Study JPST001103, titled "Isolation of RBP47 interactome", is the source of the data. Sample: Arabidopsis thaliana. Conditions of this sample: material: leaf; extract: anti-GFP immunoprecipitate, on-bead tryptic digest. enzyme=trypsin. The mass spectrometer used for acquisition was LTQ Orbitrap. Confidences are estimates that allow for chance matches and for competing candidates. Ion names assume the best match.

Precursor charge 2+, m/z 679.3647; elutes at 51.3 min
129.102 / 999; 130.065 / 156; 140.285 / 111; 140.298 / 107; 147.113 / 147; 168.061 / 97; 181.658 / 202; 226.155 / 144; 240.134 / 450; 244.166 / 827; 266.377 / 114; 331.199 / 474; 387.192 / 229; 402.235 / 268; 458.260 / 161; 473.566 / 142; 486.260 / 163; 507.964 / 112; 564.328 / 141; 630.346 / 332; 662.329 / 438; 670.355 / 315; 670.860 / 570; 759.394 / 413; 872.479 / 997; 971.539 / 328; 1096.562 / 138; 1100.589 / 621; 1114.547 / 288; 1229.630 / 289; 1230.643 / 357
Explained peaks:
147.113 → y1
244.166 → y2
331.199 → y3
402.235 → y4
630.346 → y6
759.394 → y7
872.479 → y8
971.539 → y9
1100.589 → y10
1229.630 → y11
387.192 → b3
486.260 → b4
1114.547 → b10
129.102 → y1-H2O
226.155 → y2-H2O
240.134 → b2-H2O
1096.562 → b10-H2O
458.260 → a4
670.355 → parent-H2O(2+)
670.860 → parent-NH3(2+)
1230.643 → y11 isotope
Rank 1: KEEVIEEVASPK
ID confidence: 99%
Modified residues: none; Chemical formula: C59H100N14O22; Theoretical neutral mass: 1356.7137 Da; Share of listed intensity explained: 84%; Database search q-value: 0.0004; Measured neutral mass: 1356.715 Da; Residues whose order the peaks leave open: E7-V8